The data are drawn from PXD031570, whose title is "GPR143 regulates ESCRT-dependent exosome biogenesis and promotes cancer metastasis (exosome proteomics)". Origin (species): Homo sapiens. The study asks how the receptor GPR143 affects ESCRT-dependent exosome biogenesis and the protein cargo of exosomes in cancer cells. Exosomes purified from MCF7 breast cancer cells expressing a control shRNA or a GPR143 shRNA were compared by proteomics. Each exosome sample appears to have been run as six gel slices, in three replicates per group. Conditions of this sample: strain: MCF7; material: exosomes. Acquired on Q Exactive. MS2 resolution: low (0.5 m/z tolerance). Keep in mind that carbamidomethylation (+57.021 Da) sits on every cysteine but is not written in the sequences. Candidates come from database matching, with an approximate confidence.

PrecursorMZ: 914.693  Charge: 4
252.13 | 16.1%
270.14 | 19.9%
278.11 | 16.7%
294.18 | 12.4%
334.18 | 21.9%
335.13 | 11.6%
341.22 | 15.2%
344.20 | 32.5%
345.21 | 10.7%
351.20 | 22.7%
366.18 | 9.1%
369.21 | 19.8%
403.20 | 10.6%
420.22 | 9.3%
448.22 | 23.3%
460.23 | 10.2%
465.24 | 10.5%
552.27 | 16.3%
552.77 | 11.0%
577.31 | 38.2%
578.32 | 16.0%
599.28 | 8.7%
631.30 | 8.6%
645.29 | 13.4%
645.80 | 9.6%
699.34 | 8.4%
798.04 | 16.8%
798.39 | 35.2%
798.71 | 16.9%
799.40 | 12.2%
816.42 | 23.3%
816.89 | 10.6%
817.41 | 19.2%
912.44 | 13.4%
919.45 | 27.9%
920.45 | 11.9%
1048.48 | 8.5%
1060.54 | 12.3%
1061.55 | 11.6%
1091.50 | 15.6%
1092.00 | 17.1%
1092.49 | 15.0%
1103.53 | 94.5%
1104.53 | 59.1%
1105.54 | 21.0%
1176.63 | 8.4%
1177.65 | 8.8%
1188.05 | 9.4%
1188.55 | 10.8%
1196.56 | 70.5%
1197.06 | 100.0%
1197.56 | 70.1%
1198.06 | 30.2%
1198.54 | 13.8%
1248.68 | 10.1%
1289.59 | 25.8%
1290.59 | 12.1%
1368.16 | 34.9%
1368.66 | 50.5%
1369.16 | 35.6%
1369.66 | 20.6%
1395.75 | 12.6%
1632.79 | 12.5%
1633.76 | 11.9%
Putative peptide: no peptide assigned